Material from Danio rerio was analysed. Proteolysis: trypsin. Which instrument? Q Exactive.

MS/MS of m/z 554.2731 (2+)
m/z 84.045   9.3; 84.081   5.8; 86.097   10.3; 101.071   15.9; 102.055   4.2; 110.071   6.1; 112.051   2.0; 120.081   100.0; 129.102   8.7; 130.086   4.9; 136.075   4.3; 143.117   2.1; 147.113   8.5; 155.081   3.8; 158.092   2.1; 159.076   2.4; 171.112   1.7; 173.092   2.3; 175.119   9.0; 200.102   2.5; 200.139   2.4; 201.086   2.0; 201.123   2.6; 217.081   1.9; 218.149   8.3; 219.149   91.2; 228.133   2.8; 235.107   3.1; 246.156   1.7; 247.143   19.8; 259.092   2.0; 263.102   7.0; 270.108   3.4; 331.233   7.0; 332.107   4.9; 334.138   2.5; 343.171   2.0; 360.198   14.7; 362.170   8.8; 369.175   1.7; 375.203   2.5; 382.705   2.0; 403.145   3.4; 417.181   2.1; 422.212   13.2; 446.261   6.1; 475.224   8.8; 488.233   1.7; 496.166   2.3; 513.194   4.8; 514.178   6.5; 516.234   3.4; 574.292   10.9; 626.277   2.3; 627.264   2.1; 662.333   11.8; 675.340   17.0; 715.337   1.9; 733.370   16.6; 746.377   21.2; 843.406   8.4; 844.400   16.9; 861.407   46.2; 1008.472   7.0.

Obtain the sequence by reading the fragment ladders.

The neutral mass is 1106.532 Da for the 2+ precursor at m/z 554.2731.

y ladder as read from the C-terminus, with water plus a proton (19.018) as the base:
y1 175.119: +156.101 = R
y2 246.156: +71.037 = A
y3 360.198: +114.042 = N
y4 475.224: +115.026 = D
y5 574.292: +99.068 = V
y6 675.340: +101.048 = T
y7 746.377: +71.037 = A
y8 861.407: +115.030 = D
y9 1008.472: +147.065 = F
The last y ion falls 99.07 short of MH+, which corresponds to V

In the b series, reading runs from the N-terminus and begins at a proton (1.007):
b2 247.143: +246.136 = a mass that would fit F + V
b3 362.170: +115.027 = D

It matches VFDATVDNAR, which is 1106.536 Da by calculation.

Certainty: very high
Assignments: y1 at 175.119; y2 at 246.156; y3 at 360.198; y4 at 475.224; y5 at 574.292; y6 at 675.340; y7 at 746.377; y8 at 861.407; y9 at 1008.472; b2 at 247.143; b3 at 362.170; y1-17 at 158.092; y3-17 at 343.171; a2 at 219.149; AT-18 internal at 155.081; AT internal at 173.092; TV internal at 201.123; FD-28 internal at 235.107; FD internal at 263.102; FDA internal at 334.138; imm. F at 120.081
Probably co-isolated: FVQASEDLAK (2+), giving y1 at 147.113; y2 at 218.149; y3 at 331.233; b3 at 375.203; y4 at 446.261; y6 at 662.333; y7 at 733.370